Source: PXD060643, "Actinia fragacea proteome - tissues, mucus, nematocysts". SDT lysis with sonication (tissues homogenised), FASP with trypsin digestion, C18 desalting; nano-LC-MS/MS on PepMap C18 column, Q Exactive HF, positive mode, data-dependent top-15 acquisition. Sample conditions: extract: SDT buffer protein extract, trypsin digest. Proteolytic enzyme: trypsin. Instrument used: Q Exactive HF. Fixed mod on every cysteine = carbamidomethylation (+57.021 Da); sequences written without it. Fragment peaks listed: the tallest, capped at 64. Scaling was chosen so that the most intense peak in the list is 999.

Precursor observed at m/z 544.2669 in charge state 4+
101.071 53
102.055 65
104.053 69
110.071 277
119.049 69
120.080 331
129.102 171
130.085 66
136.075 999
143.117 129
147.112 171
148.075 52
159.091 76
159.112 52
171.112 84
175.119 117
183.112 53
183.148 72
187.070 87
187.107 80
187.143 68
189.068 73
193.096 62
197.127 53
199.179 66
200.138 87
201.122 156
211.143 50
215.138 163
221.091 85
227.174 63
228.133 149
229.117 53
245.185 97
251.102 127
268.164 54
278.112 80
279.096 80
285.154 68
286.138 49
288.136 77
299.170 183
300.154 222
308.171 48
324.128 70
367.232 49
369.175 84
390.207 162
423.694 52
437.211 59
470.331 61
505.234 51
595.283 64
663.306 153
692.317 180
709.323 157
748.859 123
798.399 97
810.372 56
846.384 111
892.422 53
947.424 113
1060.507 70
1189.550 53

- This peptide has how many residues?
  The peptide is 21 residues long.

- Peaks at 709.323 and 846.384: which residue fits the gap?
  Delta = 137.061; match: histidine (H) (residue mass 137.059).

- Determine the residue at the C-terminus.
  Arginine (R)

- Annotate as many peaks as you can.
  m/z 175.119: y1
m/z 390.207: y4
m/z 505.234: y5
m/z 709.323: y7
m/z 846.384: y8
m/z 423.694: y8^2
m/z 947.424: y9
m/z 1060.507: y10
m/z 1189.550: y11
m/z 595.283: y11^2
m/z 692.317: y13^2
m/z 748.859: y14^2
m/z 798.399: y15^2
m/z 892.422: y17^2
m/z 221.091: b2
m/z 278.112: b3
m/z 193.096: a2
m/z 143.117: int. GI-28
m/z 171.112: int. GI
m/z 187.143: int. IT-28
m/z 189.068: int. GM
m/z 197.127: int. IT-18
m/z 215.138: int. IT
m/z 228.133: int. GGI
m/z 285.154: int. GGIG
m/z 288.136: int. GMV
m/z 308.171: int. IGH
m/z 324.128: int. GHE
m/z 437.211: int. IGHE
m/z 102.055: Imm-E
m/z 104.053: Imm-M
m/z 110.071: Imm-H
m/z 120.080: Imm-F
m/z 136.075: Imm-Y

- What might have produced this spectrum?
  1. YGGIGMVIGHEITHGFDGTGR (99%)

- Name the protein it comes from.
  Neprilysin-like (LOC116290885, A0A6P8HBR9, Actinia tenebrosa), residues 591 to 611.

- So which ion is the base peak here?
  What appears at m/z 136.075 is Imm-Y, namely the immonium ion of tyrosine.